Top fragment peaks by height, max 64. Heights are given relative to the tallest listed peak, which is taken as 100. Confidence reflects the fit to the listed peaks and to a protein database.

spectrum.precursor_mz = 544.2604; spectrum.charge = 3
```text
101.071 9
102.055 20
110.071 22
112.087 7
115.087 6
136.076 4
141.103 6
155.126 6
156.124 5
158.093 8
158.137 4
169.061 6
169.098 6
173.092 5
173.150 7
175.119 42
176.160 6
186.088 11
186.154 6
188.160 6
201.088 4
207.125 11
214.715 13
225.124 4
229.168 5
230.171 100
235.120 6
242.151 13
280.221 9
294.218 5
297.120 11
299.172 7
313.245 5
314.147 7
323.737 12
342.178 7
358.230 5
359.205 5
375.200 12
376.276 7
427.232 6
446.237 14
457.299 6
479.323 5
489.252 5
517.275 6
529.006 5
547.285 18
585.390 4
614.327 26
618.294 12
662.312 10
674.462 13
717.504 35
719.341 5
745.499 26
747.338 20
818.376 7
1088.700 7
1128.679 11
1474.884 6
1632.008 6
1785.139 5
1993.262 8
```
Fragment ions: 175.119 = y1 +R, 375.200 = y3 +AE, 446.237 = y4 +A, 547.285 = y5 +T, 662.312 = y6 +D, 242.151 = b2 +LQ, 299.172 = b3 +G, 427.232 = b4 +Q, 158.093 = y1-NH3, 225.124 = b2-NH3, 101.071 = immonium Q, 102.055 = immonium E, 112.087 = immonium R-NH3
Leading candidate: LQGQLEQGDDTAAER
How sure: 99%
Modifications: none; Theoretical neutral mass: 1629.7594 Da; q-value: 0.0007; Protein match: ATP-binding cassette sub-family F member 1 (ABCF1, Q8NE71); Protein positions: 397-411; Species: Homo sapiens; Measured neutral mass: 1629.759 Da

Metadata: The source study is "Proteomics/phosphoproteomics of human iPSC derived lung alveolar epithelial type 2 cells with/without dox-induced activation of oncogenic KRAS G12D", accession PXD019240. In terms of species, the sample is from Homo sapiens. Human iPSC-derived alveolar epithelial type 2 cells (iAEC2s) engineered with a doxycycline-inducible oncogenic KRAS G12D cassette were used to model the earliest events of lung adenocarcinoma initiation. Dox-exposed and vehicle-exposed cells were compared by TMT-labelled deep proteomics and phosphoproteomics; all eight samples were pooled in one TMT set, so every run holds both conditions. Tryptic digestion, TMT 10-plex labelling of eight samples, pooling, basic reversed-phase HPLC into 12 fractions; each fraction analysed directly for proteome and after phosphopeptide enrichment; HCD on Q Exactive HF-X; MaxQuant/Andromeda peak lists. Digestion of the proteins employed trypsin. Data acquired on Q Exactive HF-X. Fragment m/z values are singly charged equivalents where a charge could be assigned, and as recorded otherwise.